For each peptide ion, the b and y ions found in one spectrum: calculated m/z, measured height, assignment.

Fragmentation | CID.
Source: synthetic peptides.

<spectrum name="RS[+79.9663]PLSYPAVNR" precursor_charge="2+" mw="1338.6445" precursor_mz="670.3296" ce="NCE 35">
<masses>324.107 392.673 534.244 556.320 621.276 719.383 806.416 1016.552</masses>
<heights>6 1 1 3 100 3 2 9</heights>
<label>"b2" "b6++" "b4" "y5" "b5" "y6" "y7" "y9"</label>
</spectrum>

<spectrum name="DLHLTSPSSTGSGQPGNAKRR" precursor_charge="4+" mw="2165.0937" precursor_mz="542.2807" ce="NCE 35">
<masses>410.222 426.217 439.232 469.733 492.278 500.594 520.256 529.605 535.794 564.305 592.283 614.829 658.345 667.341 851.426</masses>
<heights>7 7 11 4 19 7 15 100 7 37 7 11 4 4 4</heights>
<label>"y12+++" "b8++" "y13+++" "b9++" "y9++" "y15+++" "b10++" "y16+++" "y10++" "y11++" "b12++" "y12++" "y13++" "b6" "b8"</label>
</spectrum>

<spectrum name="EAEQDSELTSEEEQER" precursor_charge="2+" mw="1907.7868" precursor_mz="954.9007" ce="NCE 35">
<masses>304.162 330.130 432.220 458.188 561.263 573.215 625.281 660.247 690.305 726.310 789.290 790.340 819.348 854.861 890.379 902.374 906.380 1003.421 1007.428 1090.453 1120.512 1219.496 1249.554 1336.586 1348.539 1451.613 1477.581 1579.672 1605.640 1734.682</masses>
<heights>3 1 10 2 20 5 2 4 36 1 13 11 29 14 8 24 95 21 100 5 59 7 21 27 9 17 7 4 6 5</heights>
<label>"y2" "b3" "y3" "b4" "y4" "b5" "y10++" "b6" "y5" "y12++" "b7" "y13++" "y6" "y14++" "y15++" "b8" "y7" "b9" "y8" "b10" "y9" "b11" "y10" "y11" "b12" "y12" "b13" "y13" "b14" "b15"</label>
</spectrum>

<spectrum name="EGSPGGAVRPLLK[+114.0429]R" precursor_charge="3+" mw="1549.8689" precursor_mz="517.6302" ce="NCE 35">
<masses>175.119 274.103 371.156 417.257 428.178 448.793 454.733 485.199 498.327 511.275 530.341 533.846 556.236 562.357 590.867 639.394 655.305 682.910 711.420 740.478</masses>
<heights>3 6 26 6 3 66 3 6 100 31 3 34 3 51 34 60 3 11 14 37</heights>
<label>"y1" "b3" "b4" "y2" "b5" "y6++" "b10++" "b6" "y7++" "b11++" "y3" "y8++" "b7" "y9++" "y10++" "y11++" "b8" "y12++" "y13++" "y5"</label>
</spectrum>